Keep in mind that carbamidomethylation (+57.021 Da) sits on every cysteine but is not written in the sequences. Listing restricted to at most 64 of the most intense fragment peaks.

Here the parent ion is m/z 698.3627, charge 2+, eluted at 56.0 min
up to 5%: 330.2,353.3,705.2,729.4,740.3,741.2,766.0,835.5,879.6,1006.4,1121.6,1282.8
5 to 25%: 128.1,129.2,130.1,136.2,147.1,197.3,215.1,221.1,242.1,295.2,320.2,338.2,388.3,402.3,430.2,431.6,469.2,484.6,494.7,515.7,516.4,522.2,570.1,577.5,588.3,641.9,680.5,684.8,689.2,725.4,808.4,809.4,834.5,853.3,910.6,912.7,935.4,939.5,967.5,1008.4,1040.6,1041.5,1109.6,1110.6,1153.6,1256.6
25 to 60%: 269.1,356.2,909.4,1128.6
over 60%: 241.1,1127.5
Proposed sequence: (+26.02)-LESMTYEQLKK, 70%
Observed mass: 1394.711 Da
Ions assigned: y1-H2O = 129.2, imm(Y) = 136.2, y1 = 147.1, a2 = 241.1, b2 = 269.1, b3-H2O = 338.2, b3 = 356.2, y3 = 388.3, b4-H2O = 469.2, y4 = 516.4, b5-H2O = 570.1, b5 = 588.3, precursor-H2O^2 = 689.2, y6 = 808.4, y6 13C = 809.4, y7 = 909.4, y7 13C = 910.6, b8 = 1008.4, y8 = 1040.6, y8 13C = 1041.5, y9-H2O = 1109.6, b9 = 1121.6, y9 = 1127.5, y9 13C = 1128.6, y10 = 1256.6

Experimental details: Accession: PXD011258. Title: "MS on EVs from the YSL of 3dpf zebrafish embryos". Taxon: Danio rerio. Recorded for this sample: material: extracellular vesicles. Digested with trypsin. Data were collected with HCD fragmentation on LTQ Orbitrap. Expect fragment mass errors of up to 0.5 m/z.